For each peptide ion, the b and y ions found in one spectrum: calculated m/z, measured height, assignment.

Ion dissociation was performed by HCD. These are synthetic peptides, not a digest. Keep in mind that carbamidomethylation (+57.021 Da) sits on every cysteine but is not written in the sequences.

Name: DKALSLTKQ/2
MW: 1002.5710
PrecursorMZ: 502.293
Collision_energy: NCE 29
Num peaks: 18
147.076 100 y1+
244.129 81 b2+
258.145 3 b5++
275.171 43 y2+
315.166 49 b3+
365.211 1 b7++
376.219 32 y3+
428.250 40 b4+
429.258 9 b8++
444.779 53 y8++
489.303 18 y4+
515.282 12 b5+
576.335 77 y5+
628.366 13 b6+
689.419 55 y6+
729.414 19 b7+
760.456 91 y7+
857.509 32 b8+

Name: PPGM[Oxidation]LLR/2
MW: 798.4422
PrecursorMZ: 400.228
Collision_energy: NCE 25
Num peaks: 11
175.119 5 y1+
195.113 3 b2+
288.203 1 y2+
351.702 100 y6++
399.170 1 b4+
401.287 2 y3+
512.254 2 b5+
548.323 2 y4+
605.344 15 y5+
625.338 4 b6+
702.397 63 y6+

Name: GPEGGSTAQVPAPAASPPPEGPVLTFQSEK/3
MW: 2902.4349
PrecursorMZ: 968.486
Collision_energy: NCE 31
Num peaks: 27
147.113 7 y1+
284.124 5 b3+
341.146 2 b4+
363.187 8 y3+
485.199 2 b6+
491.246 7 y4+
638.314 7 y5+
666.346 16 y12++
714.872 100 y13++
739.362 8 y6+
763.398 94 y14++
785.342 6 b9+
852.446 9 y7+
884.411 25 b10+
926.478 3 y18++
981.464 3 b11+
1010.523 2 y20++
1048.567 10 y9+
1052.501 25 b12+
1105.589 17 y10+
1234.631 6 y11+
1291.628 3 b15+
1331.684 34 y12+
1378.660 13 b16+
1428.737 46 y13+
1525.790 29 y14+
1612.822 3 y15+

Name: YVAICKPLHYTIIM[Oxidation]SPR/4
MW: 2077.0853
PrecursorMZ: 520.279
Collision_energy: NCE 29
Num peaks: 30
175.119 8 y1+
253.623 6 y4++
263.139 56 b2+
272.172 19 y2+
310.165 25 y5++
334.176 27 b3+
359.204 60 y3+
447.260 6 b4+
449.569 5 b11+++
506.239 100 y4+
541.794 9 b9++
544.618 9 y13+++
567.292 15 y9++
582.313 19 y14+++
605.992 75 y15+++
619.323 49 y5+
623.326 6 b10++
623.834 4 y10++
639.015 21 y16+++
672.361 28 y11++
673.850 40 b11++
730.392 26 b12++
732.407 20 y6+
736.408 17 y12++
786.934 5 b13++
816.423 52 y13++
833.455 31 y7+
872.966 8 y14++
996.518 18 y8+
1082.582 3 b9+

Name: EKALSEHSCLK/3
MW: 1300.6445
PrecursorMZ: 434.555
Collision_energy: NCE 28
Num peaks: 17
147.113 14 y1+
260.197 3 y2+
322.663 23 y5++
329.182 2 b3+
387.184 4 y6++
398.203 4 b7++
420.228 5 y3+
430.700 47 y7++
487.242 32 y8++
507.260 32 y4+
521.735 3 b9++
522.761 100 y9++
578.277 8 b10++
586.808 8 y10++
644.318 14 y5+
773.361 4 y6+
860.393 14 y7+

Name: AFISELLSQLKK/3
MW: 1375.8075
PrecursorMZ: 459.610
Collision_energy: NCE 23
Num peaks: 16
147.113 2 y1+
219.113 19 b2+
275.208 1 y2+
302.195 1 y5++
332.197 2 b3+
415.279 2 y7++
479.800 2 y8++
523.316 35 y9++
579.858 100 y10++
603.382 3 y5+
615.858 1 b11++
653.392 14 y11++
716.466 2 y6+
829.551 1 y7+
958.593 1 y8+
1045.625 1 y9+

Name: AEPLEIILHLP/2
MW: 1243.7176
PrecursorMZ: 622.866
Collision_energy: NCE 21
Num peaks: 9
116.071 6 y1+
201.087 10 b2+
229.155 6 y2+
522.826 100 y9++
653.350 4 b6+
834.508 4 y7+
1016.578 4 b9+
1044.645 12 y9+
1129.662 7 b10+

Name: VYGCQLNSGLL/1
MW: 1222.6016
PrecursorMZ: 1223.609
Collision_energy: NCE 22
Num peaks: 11
503.282 3 y5+
608.250 10 b5+
616.366 10 y6+
721.334 40 b6+
744.425 8 y7+
835.377 34 b7+
922.409 32 b8+
961.477 24 y9+
979.430 20 b9+
1092.514 100 b10+
1124.541 4 y10+

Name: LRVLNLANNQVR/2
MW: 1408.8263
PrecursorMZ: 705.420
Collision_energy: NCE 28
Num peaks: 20
175.119 100 y1+
270.192 41 b2+
274.187 7 y2+
369.261 9 b3+
504.801 12 b9++
516.289 8 y4+
568.830 16 b10++
596.388 13 b5+
630.332 22 y5+
701.369 65 y6+
709.472 18 b6+
780.509 22 b7+
814.453 32 y7+
894.552 17 b8+
928.496 52 y8+
1008.595 10 b9+
1041.580 43 y9+
1136.653 24 b10+
1140.648 71 y10+
1235.722 49 b11+

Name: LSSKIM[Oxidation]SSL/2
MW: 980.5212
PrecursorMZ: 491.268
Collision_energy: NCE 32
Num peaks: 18
132.102 49 y1+
201.123 63 b2+
219.134 34 y2+
288.155 4 b3+
306.166 5 y3+
338.689 8 b6++
382.205 5 b7++
416.250 29 b4+
425.721 2 b8++
453.201 20 y4+
529.334 12 b5+
566.285 9 y5+
676.370 17 b6+
694.380 12 y6+
763.402 20 b7+
781.412 75 y7+
850.434 24 b8+
868.444 100 y8+

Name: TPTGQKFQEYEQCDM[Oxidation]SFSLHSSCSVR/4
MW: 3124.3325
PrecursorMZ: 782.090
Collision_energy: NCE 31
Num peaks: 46
175.119 26 y1+
199.108 59 b2+
274.187 5 y2+
300.155 15 b3+
357.177 6 b4+
361.219 8 y3+
416.690 38 y7++
444.732 9 b8++
473.232 9 y8++
485.235 20 b5+
509.254 19 b9++
516.748 18 y9++
521.250 13 y4+
563.566 11 y14+++
590.282 18 y10++
590.785 22 b10++
606.252 3 y15+++
608.282 38 y5+
613.330 8 b6+
633.798 29 y11++
655.307 18 b11++
695.314 100 y6+
707.316 40 y12++
719.336 20 b12++
760.399 9 b7+
764.830 54 y13++
799.351 4 b13++
832.373 92 y7+
844.845 61 y14++
881.042 6 y21+++
888.457 14 b8+
908.874 29 y15++
942.735 8 y23+++
945.457 31 y8+
973.396 25 y16++
973.898 27 b16++
976.418 18 y24+++
1017.500 26 b9+
1032.489 48 y9+
1054.927 17 y17++
1119.448 8 y18++
1179.557 12 y10+
1180.563 16 b10+
1257.012 6 y20++
1266.590 14 y11+
1309.606 11 b11+